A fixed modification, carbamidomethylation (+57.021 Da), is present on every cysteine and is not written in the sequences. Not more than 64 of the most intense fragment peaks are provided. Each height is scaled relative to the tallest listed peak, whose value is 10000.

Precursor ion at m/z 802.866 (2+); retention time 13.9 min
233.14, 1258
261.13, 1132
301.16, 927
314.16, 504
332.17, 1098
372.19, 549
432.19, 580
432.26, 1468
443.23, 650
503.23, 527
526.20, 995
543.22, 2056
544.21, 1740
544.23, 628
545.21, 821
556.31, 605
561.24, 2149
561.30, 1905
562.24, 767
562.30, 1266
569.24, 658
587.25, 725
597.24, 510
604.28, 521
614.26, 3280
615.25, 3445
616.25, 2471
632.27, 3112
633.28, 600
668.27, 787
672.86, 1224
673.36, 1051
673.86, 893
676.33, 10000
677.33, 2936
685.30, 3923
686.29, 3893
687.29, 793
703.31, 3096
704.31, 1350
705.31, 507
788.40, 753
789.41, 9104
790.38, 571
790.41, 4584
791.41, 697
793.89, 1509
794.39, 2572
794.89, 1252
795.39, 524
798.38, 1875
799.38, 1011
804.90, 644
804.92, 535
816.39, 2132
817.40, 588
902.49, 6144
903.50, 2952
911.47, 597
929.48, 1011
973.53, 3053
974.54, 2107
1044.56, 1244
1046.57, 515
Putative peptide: EGEYHSLLDANNSR, fairly confident, 90%
Chemical formula: C66H101N21O26
Species: Saccharomyces cerevisiae
Precursor neutral mass: 1603.717 Da
Residues whose order the peaks leave open: E1-H5, A10-N11, N12-R14
Fragment ions:
543.22  y5-H2O
561.24  y5
615.25  b11^2+
616.25  b5
676.33  y6
677.33  y6 isotope
685.30  b6-H2O
703.31  b6
704.31  b6 isotope
788.40  a7
789.41  y7
790.38  y7 isotope
793.89  precursor-H2O^2+
798.38  b7-H2O
799.38  b7-H2O isotope
816.39  b7
817.40  b7 isotope
902.49  y8
903.50  y8 isotope
911.47  b8-H2O
929.48  b8
1044.56  b9

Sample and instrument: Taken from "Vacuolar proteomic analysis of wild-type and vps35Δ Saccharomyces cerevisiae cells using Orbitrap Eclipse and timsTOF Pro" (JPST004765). The specimen is from Saccharomyces cerevisiae. The sample: strain: BY4741; material: isolated vacuoles; genotype: vps35 deletion; time: stationary phase. Protease: trypsin. The fragment scans are low resolution (about ±0.5 m/z).